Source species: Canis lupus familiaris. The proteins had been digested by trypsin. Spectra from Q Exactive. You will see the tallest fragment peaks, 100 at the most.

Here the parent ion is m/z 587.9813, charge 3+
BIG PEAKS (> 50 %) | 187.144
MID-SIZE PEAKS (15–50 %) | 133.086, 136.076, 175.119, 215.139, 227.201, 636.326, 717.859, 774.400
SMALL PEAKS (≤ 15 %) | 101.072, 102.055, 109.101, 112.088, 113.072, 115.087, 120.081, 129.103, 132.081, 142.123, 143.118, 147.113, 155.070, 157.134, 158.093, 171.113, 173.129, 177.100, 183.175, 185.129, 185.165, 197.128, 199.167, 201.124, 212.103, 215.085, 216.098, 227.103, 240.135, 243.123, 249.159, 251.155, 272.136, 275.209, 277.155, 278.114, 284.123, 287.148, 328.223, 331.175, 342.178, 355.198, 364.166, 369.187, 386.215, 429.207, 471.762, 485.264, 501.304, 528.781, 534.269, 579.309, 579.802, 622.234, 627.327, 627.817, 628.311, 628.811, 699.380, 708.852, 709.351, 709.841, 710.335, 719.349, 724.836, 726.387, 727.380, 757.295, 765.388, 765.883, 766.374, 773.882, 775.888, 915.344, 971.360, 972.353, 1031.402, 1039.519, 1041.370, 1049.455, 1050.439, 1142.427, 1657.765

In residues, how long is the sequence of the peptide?
16 amino acid residues.

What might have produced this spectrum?
TIIYNTSSRPSGVPNR
Conf.: 99%

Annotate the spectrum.
175.119 [y1]; 386.215 [y3]; 726.387 [y7]; 485.264 [y9^2+]; 528.781 [y10^2+]; 579.309 [y11^2+]; 636.326 [y12^2+]; 717.859 [y13^2+]; 774.400 [y14^2+]; 215.139 [b2]; 328.223 [b3]; 158.093 [y1-NH3]; 272.136 [y2-NH3]; 369.187 [y3-NH3]; 1039.519 [y10-NH3]; 627.327 [y12-H2O^2+]; 627.817 [y12-NH3^2+]; 708.852 [y13-H2O^2+]; 765.388 [y14-H2O^2+]; 765.883 [y14-NH3^2+]; 197.128 [b2-H2O]; 187.144 [a2]; 212.103 [int(PN)]; 216.098 [int(NT)]; 249.159 [int(IY-CO)]; 277.155 [int(IY)]; 278.114 [int(YN)]; 331.175 [int(SSR)]; 112.088 [imm. R-NH3]; 136.076 [imm. Y]